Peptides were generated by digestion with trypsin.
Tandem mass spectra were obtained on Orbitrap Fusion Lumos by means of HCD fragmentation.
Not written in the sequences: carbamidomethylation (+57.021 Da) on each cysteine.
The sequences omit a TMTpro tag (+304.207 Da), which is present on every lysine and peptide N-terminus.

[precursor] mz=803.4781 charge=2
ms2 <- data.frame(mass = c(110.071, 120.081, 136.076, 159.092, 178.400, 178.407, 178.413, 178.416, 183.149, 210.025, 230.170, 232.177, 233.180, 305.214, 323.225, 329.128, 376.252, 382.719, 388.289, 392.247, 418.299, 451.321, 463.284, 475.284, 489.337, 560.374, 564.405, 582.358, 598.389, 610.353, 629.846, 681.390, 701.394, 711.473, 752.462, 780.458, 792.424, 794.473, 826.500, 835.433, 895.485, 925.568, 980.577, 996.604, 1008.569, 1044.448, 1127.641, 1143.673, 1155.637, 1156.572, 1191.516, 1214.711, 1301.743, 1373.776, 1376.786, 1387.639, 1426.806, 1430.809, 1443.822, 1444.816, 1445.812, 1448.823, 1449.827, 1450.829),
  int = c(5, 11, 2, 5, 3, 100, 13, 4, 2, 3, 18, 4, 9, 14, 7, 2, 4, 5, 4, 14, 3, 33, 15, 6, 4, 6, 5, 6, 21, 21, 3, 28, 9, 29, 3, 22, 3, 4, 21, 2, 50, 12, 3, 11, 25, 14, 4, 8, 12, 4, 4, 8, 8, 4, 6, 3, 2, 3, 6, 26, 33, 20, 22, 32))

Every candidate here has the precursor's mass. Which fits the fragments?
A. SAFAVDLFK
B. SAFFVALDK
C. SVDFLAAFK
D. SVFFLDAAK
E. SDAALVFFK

The answer is A. Tally of matched b and y ions: 16 for A, 8 for B, 6 for C, 4 for D and 6 for E.

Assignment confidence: 99%
Annotation: y1 +K (451.321), y2 +F (598.389), y3 +L (711.473), y4 +D (826.500), y5 +V (925.568), y6 +A (996.604), y7 +F (1143.673), y8 +A (1214.711), b1 +S (392.247), b2 +A (463.284), b3 +F (610.353), b4 +A (681.390), b5 +V (780.458), b6 +D (895.485), b7 +L (1008.569), b8 +F (1155.637), a3 (582.358), a5 (752.462), a7 (980.577), a8 (1127.641), prec-H2O++ (794.473), F immonium (120.081), tag ion (305.214)